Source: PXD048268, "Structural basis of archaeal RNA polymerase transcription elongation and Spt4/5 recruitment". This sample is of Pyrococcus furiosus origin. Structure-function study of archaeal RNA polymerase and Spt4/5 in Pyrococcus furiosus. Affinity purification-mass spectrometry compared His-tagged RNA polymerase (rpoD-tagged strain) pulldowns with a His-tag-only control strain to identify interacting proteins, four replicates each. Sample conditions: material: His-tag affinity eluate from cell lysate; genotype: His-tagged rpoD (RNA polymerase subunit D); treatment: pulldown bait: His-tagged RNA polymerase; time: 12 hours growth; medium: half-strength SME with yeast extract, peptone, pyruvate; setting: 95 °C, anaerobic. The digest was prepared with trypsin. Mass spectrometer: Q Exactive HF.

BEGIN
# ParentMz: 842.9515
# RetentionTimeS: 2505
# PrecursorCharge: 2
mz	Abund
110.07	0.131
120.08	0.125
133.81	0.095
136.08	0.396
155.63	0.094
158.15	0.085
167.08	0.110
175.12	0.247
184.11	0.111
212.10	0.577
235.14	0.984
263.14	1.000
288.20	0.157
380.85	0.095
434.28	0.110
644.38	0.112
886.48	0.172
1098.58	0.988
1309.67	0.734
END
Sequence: VYIPNPDEIEIINR
How sure: 90%
Modifications: none | Molecular formula: C76H121N19O24 | Theoretical neutral mass: 1683.8832 Da | Backbone bonds with an ion: 5 of 13 | Order taken from the database: V1-Y2, P4-N5, P6-I9, E10-N13
Explained peaks:
- 136.08: immonium Y
- 175.12: y1
- 184.11: int. PN-CO
- 212.10: int. PN
- 235.14: a2
- 263.14: b2
- 644.38: y5
- 1098.58: y9
- 1309.67: y11